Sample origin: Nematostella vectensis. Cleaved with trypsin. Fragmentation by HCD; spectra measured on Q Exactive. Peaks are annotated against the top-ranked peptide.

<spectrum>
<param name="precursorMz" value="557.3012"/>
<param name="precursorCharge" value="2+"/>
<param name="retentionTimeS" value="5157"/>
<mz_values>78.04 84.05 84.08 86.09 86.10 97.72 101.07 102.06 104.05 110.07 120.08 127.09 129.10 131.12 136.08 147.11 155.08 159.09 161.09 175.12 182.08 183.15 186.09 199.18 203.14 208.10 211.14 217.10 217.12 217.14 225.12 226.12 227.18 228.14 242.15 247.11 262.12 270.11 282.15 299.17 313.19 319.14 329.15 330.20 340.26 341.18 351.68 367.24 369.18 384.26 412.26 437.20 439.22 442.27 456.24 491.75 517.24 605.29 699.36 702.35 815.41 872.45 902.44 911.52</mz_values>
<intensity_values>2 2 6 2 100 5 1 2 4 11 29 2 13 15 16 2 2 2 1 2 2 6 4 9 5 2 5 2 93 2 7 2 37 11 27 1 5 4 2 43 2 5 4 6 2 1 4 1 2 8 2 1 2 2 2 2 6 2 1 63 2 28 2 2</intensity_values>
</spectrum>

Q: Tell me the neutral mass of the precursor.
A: From (m/z − 1.00728) × 2 we get 1112.588 Da.

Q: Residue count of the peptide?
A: It contains 10 residues.

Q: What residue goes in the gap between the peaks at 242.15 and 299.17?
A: Taking the difference yields 57.02, in agreement with glycine (G), residue mass 57.02.

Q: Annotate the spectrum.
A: y2 +PM 247.11, y5 +AMR 605.29, y6 +P 702.35, y6++ 351.68, y8 +GL 872.45, b2 +LQ 242.15, b3 +G 299.17, b4 +L 412.26, b2-NH3 225.12, b3-NH3 282.15, a4 384.26, internal LP-CO 183.15, internal QG 186.09, internal LP 211.14, internal PAMR 456.24, immonium Q-NH3 84.05, immonium L/I 86.10, immonium Q 101.07, immonium M 104.05

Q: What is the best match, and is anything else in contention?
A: LQGLPAMRPM (very likely)

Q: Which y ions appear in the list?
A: y2, y5, y6 and y8.

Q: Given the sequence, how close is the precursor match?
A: Error in ppm: +3.9 (calculated m/z 557.2990).

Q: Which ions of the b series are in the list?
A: b2, b3 and b4.

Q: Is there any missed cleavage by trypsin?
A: None present.